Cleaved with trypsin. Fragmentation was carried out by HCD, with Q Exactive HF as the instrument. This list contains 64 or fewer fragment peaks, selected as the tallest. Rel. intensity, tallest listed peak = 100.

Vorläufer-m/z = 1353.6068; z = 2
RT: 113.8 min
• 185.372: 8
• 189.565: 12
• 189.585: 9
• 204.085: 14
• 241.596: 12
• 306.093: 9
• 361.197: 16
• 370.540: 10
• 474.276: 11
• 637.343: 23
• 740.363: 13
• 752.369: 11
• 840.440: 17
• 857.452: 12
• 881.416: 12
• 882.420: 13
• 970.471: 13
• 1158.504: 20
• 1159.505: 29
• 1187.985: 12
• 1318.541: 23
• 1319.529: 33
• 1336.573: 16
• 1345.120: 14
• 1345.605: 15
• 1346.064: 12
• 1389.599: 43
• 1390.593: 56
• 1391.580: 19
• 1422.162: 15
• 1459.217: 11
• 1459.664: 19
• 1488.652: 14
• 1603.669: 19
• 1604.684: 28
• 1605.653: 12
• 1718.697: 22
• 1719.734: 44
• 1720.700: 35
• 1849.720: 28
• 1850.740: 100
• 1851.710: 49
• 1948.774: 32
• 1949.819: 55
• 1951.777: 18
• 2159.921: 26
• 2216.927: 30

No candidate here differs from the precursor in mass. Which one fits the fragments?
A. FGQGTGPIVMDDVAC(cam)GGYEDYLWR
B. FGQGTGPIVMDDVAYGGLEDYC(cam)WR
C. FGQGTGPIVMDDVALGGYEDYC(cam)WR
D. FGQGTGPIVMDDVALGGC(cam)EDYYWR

A

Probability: 0.99
Labelled peaks: y2 at 361.197, y3 at 474.276, y4 at 637.343, y5 at 752.369, y6 at 881.416, y9 at 1158.504, y10 at 1318.541, y11 at 1389.599, y12 at 1488.652, y13 at 1603.669, y14 at 1718.697, y15 at 1849.720, y16 at 1948.774, b9 at 857.452, b8-H2O at 740.363, b9-NH3 at 840.440, b10-H2O at 970.471, y6 M+1 at 882.420, y11 M+1 at 1390.593, y13 M+1 at 1604.684